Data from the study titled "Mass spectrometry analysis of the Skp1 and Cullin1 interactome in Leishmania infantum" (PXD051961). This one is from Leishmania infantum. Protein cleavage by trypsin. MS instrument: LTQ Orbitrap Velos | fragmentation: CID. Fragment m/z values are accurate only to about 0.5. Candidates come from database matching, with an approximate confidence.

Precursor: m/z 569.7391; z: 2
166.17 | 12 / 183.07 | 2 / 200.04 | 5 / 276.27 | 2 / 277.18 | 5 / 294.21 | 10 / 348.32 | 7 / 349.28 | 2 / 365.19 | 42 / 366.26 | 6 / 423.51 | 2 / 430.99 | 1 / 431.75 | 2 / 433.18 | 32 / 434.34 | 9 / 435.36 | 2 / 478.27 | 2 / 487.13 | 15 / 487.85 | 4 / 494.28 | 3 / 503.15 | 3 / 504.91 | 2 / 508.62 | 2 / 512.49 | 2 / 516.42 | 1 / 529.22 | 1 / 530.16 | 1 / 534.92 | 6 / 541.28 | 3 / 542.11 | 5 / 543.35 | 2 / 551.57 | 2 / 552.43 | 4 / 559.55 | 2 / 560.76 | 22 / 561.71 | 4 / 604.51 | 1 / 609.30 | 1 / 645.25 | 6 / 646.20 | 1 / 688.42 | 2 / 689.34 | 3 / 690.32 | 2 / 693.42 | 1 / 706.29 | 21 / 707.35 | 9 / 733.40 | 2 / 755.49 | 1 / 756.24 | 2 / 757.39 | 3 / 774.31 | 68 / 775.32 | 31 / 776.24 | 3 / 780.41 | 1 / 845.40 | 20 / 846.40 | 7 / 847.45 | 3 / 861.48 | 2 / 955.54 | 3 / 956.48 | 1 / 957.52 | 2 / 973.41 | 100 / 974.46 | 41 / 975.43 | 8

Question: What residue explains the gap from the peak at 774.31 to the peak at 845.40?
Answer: Observed 71.09, residue mass 71.04, matched to alanine (A).

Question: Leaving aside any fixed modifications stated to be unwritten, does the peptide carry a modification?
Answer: No, none.

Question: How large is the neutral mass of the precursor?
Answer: 1137.464 Da = 2 × (m/z − 1.00728).

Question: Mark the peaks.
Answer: 166.17 (y1); 294.21 (y2); 365.19 (y3); 494.28 (y4); 706.29 (y6); 975.43 (y9); 433.18 (b4); 645.25 (b6); 774.31 (b7); 845.40 (b8); 973.41 (b9); 277.18 (y2-NH3); 689.34 (y6-NH3); 957.52 (y9-H2O); 756.24 (b7-H2O); 955.54 (b9-H2O); 560.76 (precursor-H2O^2+); 366.26 (y3 13C); 434.34 (b4 13C); 646.20 (b6 13C); 707.35 (y6 13C); 775.32 (b7 13C); 846.40 (b8 13C); 974.46 (b9 13C)

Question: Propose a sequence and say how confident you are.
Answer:
- YGPDPDEAQF | 99%

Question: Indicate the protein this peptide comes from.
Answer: 9,11-endoperoxide prostaglandin H2 reductase (LINF_310029700, A0A6L0XW33), residues 275 to 284.

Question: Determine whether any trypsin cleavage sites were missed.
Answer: Zero.

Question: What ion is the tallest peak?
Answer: Assignment for m/z 973.41: b9, i.e. the first 9 residues (YGPDPDEAQ), charge 1+.

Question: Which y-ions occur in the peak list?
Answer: y1, y2, y3, y4, y6 and y9.